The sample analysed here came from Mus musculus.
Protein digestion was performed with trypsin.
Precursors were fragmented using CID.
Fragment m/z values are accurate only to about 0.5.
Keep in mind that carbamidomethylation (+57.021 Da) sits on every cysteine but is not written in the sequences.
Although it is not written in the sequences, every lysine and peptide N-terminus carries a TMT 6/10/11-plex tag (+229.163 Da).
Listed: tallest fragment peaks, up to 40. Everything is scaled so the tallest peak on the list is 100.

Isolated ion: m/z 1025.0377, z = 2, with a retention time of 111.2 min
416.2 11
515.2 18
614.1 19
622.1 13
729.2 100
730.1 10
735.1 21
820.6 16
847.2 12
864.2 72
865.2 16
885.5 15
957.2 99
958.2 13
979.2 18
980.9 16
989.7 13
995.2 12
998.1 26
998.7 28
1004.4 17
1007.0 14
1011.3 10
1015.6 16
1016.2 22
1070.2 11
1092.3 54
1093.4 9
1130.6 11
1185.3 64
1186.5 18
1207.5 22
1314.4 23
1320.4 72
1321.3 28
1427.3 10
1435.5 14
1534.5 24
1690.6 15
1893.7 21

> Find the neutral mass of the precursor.
M = (m/z − 1.00728) × 2 = 2048.061 Da.

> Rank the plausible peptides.
EGVVDLDLDELNVYAR, 99%

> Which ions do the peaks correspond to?
- b(5), 729.2
- b(7), 957.2
- y(7), 864.2
- y(11), 1320.4
- b(9), 1185.3
- y(9), 1092.3
- y(11) isotope, 1321.3
- y(13), 1534.5
- b(10), 1314.4
- y(10), 1207.5
- y(6), 735.1
- b(4), 614.1
- b(9) isotope, 1186.5
- b(3), 515.2
- y(8), 979.2
- y(7) isotope, 865.2
- precursor-H2O 2+, 1015.6
- y(15), 1690.6
- y(12), 1435.5
- y(5), 622.1
- b(7) isotope, 958.2
- y(7)-NH3, 847.2
- b(8), 1070.2
- b(5) isotope, 730.1
- y(9) isotope, 1093.4